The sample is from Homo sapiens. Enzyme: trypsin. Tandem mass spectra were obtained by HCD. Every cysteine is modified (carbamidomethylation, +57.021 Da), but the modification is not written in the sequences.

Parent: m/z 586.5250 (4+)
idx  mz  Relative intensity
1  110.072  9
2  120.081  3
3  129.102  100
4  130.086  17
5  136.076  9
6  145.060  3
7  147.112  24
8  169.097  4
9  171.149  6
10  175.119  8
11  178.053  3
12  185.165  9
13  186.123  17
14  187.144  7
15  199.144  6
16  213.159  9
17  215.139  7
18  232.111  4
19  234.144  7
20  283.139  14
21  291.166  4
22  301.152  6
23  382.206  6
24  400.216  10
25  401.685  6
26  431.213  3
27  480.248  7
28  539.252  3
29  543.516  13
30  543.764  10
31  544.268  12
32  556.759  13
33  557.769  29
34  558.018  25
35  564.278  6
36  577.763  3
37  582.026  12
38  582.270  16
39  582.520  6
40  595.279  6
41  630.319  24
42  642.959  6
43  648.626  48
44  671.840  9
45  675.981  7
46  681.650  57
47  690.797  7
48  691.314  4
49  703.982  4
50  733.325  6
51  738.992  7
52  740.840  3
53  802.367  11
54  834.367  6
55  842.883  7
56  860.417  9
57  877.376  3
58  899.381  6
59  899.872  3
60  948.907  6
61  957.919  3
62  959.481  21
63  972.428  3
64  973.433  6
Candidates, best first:
#1 DGKVCVSAERENRYDCLGSK 90%
Modifications: only the fixed ones
Calculated monoisotopic mass: 2342.0743 Da
Precursor mass error: -1.5 ppm
Source protein: Outer dense fiber protein 1 (ODF1, Q14990)
Residues: 145-164
Stretches of unproven order: S7-E11, N12-D15, C16-L17
Fragment ions: y1-H2O+ (129.102) | y1-NH3+ (130.086) | Imm-Y (136.076) | a2+ (145.060) | y1+ (147.112) | y2+ (234.144) | b3-H2O+ (283.139) | y3+ (291.166) | b3+ (301.152) | b4-H2O+ (382.206) | b4+ (400.216) | y18++++ (543.516) | y18++++ 13C (543.764) | y9++ (556.759) | y19++++ (557.769) | y19++++ 13C (558.018) | y5+ (564.278) | precursor-H2O++++ (582.026) | precursor-NH3++++ (582.270) | precursor-NH3++++ 13C (582.520) | y15+++ (595.279) | y16+++ (648.626) | y17+++ (681.650) | b18+++ (703.982) | y14-NH3++ (834.367) | y14++ (842.883) | y16++ (972.428)